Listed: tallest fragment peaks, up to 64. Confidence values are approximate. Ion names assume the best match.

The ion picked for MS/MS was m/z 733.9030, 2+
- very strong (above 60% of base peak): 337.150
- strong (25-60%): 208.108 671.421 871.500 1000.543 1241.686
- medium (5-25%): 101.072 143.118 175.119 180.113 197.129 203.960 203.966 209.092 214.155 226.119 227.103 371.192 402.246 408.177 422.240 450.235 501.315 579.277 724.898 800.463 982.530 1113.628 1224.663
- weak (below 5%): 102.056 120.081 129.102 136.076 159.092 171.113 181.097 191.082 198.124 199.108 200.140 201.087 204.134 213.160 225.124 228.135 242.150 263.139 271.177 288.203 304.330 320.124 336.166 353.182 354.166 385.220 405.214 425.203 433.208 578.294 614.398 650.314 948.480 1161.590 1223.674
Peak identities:
y1: 175.12
y2: 288.20
y3: 402.25
y4: 501.32
y5: 614.40
y6: 671.42
y7: 800.46
y8: 871.50
y9: 1000.54
y10: 1113.63
y11: 1241.69
b2: 226.12
y2-NH3: 271.18
y3-NH3: 385.22
y9-H2O: 982.53
y11-H2O: 1223.67
y11-NH3: 1224.66
b2-H2O: 208.11
b2-NH3: 209.09
b3-H2O: 336.17
b3-NH3: 337.15
b4-NH3: 450.24
b5-H2O: 578.29
b5-NH3: 579.28
b6-NH3: 650.31
b9-H2O: 948.48
b11-H2O: 1161.59
a1: 101.07
a2: 198.12
prec-H2O^2+: 724.90
internal GL-CO: 143.12
internal GL: 171.11
internal NL-CO: 200.14
internal EA: 201.09
internal LV: 213.16
internal QL-CO: 214.16
internal NL: 228.14
internal QL: 242.15
internal QLE-H2O: 353.18
internal QLE: 371.19
imm. E: 102.06
Best candidate: QPQLEAEGLVNLR [99%]
Theoretical neutral mass: 1465.7889 Da
Matched intensity: 84%
Backbone bonds with an ion: 11 of 12
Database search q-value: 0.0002
Neutral mass: 1465.791 Da
Order taken from the database: Q1-P2

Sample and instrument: Enzyme used for proteolysis: trypsin. Mass spectrometer used: Q Exactive.